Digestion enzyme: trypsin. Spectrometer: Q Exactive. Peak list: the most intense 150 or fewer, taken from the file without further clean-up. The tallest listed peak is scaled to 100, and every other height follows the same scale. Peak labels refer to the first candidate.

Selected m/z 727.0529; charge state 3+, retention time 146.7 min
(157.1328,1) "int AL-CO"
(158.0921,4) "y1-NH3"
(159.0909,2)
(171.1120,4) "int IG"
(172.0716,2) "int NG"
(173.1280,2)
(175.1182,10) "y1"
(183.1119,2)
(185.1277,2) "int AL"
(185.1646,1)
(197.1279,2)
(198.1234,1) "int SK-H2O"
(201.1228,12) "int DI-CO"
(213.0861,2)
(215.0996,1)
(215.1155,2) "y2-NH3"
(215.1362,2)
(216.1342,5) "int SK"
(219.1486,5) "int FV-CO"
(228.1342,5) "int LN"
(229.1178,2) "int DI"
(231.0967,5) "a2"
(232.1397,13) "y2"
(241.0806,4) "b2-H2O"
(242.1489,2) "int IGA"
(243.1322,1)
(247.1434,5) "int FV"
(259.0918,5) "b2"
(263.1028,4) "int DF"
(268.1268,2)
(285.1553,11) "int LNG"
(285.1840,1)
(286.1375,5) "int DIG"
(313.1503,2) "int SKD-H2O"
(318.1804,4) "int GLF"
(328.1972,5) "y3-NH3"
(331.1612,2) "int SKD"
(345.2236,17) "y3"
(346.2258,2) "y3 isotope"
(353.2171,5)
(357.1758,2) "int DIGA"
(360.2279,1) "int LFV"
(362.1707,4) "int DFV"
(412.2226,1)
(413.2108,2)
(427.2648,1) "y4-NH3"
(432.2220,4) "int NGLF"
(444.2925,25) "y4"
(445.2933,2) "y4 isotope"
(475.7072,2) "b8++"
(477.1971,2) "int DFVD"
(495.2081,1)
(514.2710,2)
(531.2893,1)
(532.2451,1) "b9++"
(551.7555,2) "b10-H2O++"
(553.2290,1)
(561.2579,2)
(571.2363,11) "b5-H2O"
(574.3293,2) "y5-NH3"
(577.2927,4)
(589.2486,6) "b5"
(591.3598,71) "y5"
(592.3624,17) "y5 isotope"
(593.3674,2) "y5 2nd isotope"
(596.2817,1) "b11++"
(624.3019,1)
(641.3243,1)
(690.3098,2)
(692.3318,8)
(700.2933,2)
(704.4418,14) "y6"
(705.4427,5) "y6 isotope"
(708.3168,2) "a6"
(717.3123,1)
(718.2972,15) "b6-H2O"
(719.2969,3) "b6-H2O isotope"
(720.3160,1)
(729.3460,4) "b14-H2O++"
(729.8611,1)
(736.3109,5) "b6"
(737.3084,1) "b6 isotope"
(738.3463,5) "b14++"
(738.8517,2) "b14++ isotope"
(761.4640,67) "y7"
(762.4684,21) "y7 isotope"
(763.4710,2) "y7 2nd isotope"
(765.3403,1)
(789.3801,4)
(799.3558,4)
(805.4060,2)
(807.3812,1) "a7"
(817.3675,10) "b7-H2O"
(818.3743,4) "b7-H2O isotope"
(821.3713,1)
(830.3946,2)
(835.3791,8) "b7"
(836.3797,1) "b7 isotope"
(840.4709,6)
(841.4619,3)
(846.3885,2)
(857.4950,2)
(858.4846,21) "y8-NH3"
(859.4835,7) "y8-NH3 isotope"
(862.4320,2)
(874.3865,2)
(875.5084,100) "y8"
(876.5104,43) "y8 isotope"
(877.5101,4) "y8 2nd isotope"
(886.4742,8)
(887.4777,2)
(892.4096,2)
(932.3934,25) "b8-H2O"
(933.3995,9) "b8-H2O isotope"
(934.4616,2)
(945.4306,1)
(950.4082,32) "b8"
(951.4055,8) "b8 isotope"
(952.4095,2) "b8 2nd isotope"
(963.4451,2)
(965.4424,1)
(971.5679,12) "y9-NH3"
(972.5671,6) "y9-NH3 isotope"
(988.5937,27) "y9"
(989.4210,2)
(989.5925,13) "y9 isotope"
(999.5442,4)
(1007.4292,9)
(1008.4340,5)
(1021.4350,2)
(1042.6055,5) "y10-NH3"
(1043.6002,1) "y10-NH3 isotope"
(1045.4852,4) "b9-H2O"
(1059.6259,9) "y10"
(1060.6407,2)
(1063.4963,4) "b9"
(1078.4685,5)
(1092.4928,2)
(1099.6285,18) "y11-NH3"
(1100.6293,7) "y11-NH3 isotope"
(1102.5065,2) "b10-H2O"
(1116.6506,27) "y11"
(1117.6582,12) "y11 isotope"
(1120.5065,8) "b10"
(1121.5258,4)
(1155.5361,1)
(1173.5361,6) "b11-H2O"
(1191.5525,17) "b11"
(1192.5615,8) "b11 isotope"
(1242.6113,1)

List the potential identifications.
EESKDFVDIGALNGLFVLGR (firm, 99%)

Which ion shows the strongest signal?
The signal at m/z 875.5084 corresponds to y8, namely the last 8 residues (NGLFVLGR), charge 1+.

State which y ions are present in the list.
y1, y2, y3, y4, y5, y6, y7, y8, y9, y10 and y11.